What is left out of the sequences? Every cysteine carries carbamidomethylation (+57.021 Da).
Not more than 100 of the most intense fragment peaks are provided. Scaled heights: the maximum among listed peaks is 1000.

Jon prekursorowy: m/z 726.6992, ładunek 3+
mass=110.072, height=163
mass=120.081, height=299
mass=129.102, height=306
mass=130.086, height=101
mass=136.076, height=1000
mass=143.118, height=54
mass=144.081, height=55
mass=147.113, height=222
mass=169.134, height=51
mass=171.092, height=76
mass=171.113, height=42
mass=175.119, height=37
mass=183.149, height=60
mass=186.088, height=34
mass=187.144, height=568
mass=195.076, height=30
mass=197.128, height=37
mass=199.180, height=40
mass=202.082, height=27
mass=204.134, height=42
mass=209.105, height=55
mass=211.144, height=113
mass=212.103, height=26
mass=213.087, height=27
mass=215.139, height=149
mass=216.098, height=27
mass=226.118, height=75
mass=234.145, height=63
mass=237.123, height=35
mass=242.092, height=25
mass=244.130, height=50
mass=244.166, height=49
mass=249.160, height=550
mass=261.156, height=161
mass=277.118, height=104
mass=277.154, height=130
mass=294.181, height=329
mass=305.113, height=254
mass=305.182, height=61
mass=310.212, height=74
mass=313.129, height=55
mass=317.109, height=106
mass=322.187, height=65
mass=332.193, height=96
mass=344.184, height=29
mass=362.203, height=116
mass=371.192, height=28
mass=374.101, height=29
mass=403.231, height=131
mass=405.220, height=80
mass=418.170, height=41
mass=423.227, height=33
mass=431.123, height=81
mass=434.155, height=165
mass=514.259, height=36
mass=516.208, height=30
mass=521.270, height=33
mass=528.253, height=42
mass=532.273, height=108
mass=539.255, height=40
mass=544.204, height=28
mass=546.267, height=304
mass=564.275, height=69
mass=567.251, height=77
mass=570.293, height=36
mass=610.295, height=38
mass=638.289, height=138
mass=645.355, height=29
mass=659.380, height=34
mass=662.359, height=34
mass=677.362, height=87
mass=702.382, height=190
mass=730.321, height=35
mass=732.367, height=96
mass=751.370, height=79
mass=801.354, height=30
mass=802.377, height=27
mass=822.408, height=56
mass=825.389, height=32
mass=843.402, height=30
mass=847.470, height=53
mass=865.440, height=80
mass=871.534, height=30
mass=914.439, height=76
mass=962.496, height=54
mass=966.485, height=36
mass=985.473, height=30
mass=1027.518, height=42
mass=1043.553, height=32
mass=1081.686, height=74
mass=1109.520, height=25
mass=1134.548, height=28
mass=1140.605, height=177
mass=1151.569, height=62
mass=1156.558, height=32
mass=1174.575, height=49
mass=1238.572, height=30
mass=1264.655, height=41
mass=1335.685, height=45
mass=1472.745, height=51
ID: LYSNDIHAIANTYGIEAANK
How sure: almost certain
Modified residues: none; Chemical formula: C96H148N26O32; Precursor mass error: +0.2 ppm; Cleavages seen: 14 of 19; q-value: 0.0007; Order taken from the database: L1-Y2, S3-I6, A10-N11
Assigned peaks: 110.072 imm H, 129.102 y1-H2O, 130.086 y1-NH3, 136.076 imm Y, 147.113 y1, 244.130 y2-NH3, 249.160 a2, 261.156 y2, 277.154 b2, 317.109 int SND, 322.187 int IHA, 332.193 y3, 371.192 int GIEA, 403.231 y4, 514.259 b9++, 532.273 y5, 645.355 y6, 702.382 y7, 825.389 b7-H2O, 843.402 b7, 865.440 y8, 914.439 b8, 966.485 y9, 1027.518 b9, 1134.548 y11-NH3, 1151.569 y11, 1264.655 y12, 1335.685 y13, 1472.745 y14

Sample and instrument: The study's record names Spodoptera frugiperda and Trichoplusia ni. The sample: strain: Sf21; material: cells; extract: tryptic peptides, high pH reversed-phase prefractionated; method: MaxQuant Andromeda peak list, HCD FTMS. The peptides result from digestion with trypsin. The peak lists were processed by MaxQuant, which moves fragments of known charge to their 1+ m/z.